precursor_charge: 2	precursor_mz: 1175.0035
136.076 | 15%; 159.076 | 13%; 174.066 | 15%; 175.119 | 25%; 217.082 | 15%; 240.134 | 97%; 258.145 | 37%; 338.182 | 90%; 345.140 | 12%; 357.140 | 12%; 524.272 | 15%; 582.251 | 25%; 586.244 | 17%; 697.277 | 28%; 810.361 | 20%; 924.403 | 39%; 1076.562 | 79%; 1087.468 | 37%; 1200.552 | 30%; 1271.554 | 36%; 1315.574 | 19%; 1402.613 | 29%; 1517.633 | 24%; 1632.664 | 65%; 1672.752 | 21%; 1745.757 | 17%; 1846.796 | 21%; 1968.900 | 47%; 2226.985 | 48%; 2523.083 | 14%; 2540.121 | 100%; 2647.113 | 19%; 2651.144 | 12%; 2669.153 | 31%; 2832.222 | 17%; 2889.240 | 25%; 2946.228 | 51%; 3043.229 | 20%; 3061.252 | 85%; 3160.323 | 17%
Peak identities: y(1) = 175.119 | y(2) = 338.182 | y(4) = 582.251 | y(5) = 697.277 | y(6) = 810.361 | y(7) = 924.403 | y(8) = 1087.468 | y(9) = 1200.552 | y(10) = 1315.574 | y(11) = 1402.613 | y(12) = 1517.633 | y(13) = 1632.664 | y(14) = 1745.757 | y(15) = 1846.796 | b(2) = 159.076 | b(4)-H2O = 357.140 | b(6)-H2O = 586.244 | int(SEQ) = 345.140 | Imm-Y = 136.076
Best match: ASSEQTIDDSDLYNLDEDYR
Confidence: firm, 99%
Next best: nothing close
Mods: none | Elemental formula: C97H145N25O43 | Precursor error: -0.2 ppm | Explained intensity: 40% | Backbone bonds with an ion: 15 of 19 | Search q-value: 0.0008 | Observed mass: 2347.992 Da | Order not shown by the fragments: A1-S2, S3-Q5, E17-D18

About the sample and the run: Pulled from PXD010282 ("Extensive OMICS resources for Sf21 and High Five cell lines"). The study covers Spodoptera frugiperda and Trichoplusia ni. Conditions of this sample: strain: Sf21; material: cells; extract: tryptic peptides, high pH reversed-phase prefractionated; method: MaxQuant Andromeda peak list, HCD FTMS. Protein digestion was performed with trypsin. The software merged each recognised isotope cluster into one peak at charge 1.